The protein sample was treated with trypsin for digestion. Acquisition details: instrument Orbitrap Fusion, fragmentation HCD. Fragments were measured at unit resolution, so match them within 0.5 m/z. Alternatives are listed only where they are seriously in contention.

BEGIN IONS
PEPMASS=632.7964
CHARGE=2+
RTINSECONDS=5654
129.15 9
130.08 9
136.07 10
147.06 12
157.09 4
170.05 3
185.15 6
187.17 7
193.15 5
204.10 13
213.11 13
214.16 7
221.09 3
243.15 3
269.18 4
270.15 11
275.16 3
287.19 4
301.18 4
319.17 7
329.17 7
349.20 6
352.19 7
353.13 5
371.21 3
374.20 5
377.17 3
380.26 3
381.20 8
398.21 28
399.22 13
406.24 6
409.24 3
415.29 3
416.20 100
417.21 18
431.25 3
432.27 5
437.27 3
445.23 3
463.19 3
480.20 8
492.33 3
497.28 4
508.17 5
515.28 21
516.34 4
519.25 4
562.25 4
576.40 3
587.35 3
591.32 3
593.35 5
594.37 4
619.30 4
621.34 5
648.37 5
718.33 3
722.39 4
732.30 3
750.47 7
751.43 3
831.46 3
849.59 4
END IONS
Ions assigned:
129.15	a2+
136.07	immonium Y
147.06	y1+
157.09	b2+
204.10	y2+
214.16	b3+
301.18	y3-H2O+
319.17	y3+
349.20	a4+
377.17	b4+
398.21	y4-H2O+
416.20	y4+
417.21	y4+ 13C
480.20	a5+
497.28	y5-H2O+
508.17	b5+
515.28	y5+
516.34	y5+ 13C
593.35	a6+
621.34	b6+
722.39	a7+
732.30	b7-H2O+
750.47	b7+
751.43	b7+ 13C
831.46	b8-H2O+
849.59	b8+
Proposed sequence: GVGYMLEVPDGQ
Conf.: 0.99
Other contenders: n/a
Theoretical neutral mass: 1263.5805 Da | Error: -1.8 ppm | Explained intensity: 61% | Measured neutral mass: 1263.578 Da | Order taken from the database: G1-V2